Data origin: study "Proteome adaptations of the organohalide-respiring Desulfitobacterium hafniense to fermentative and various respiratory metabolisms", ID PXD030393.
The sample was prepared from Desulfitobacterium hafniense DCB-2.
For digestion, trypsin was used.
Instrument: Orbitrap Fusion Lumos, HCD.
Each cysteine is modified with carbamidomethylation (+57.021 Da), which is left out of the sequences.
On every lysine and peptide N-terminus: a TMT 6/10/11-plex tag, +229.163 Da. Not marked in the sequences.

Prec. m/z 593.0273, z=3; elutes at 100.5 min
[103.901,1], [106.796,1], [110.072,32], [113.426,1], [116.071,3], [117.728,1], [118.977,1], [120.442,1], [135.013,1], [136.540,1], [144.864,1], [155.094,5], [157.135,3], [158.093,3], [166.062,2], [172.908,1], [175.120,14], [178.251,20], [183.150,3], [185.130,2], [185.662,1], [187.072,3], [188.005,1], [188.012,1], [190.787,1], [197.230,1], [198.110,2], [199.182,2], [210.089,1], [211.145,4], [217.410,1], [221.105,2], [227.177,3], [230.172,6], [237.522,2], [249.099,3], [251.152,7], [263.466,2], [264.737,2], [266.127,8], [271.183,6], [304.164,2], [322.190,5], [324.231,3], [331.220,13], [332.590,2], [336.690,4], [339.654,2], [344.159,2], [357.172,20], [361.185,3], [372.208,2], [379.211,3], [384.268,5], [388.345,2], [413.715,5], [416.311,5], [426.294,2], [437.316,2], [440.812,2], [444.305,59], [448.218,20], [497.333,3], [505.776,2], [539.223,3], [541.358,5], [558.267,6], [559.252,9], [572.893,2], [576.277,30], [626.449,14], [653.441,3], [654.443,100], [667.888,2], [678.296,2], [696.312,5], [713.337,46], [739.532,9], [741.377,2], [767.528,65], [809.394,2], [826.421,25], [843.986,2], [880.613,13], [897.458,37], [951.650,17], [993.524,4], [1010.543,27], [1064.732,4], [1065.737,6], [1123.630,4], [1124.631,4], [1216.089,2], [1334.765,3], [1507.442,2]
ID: TLPLILALHQSGER (very high)
Formula: C77[13C]4H138N21[15N]O22
Calculated monoisotopic mass: 1776.0461 Da
Share of listed intensity explained: 84%
Bond coverage: 13 of 13
Organism: Desulfitobacterium hafniense
Peptide ends: one end was not made by the enzyme
Order not fixed by the main ion series: none
Fragment matches: 110.072 immonium H | 157.135 internal LA-CO | 158.093 y1-NH3 | 175.120 y1 | 183.150 internal LP-CO | 185.130 internal LA | 187.072 internal GE | 199.182 internal LI-CO | 211.145 internal LP | 227.177 internal LI | 230.172 whole tag | 251.152 internal LH | 266.127 internal HQ | 304.164 y2 | 322.190 internal ALH | 324.231 internal LPL | 331.220 b1 | 344.159 y3-NH3 | 357.172 y6 2+ | 361.185 y3 | 379.211 internal LHQ | 413.715 y7 2+ | 416.311 a2 | 426.294 b2-H2O | 437.316 internal LPLI | 444.305 b2 | 448.218 y4 | 505.776 y9 2+ | 541.358 b3 | 558.267 y5-H2O | 559.252 y5-NH3 | 576.277 y5 | 626.449 a4 | 654.443 b4 | 696.312 y6-NH3 | 713.337 y6 | 739.532 a5 | 767.528 b5 | 809.394 y7-NH3 | 826.421 y7 | 880.613 b6 | 897.458 y8 | 951.650 b7 | 993.524 y9-NH3 | 1010.543 y9 | 1064.732 b8 | 1123.630 y10 | 1124.631 y10 isotope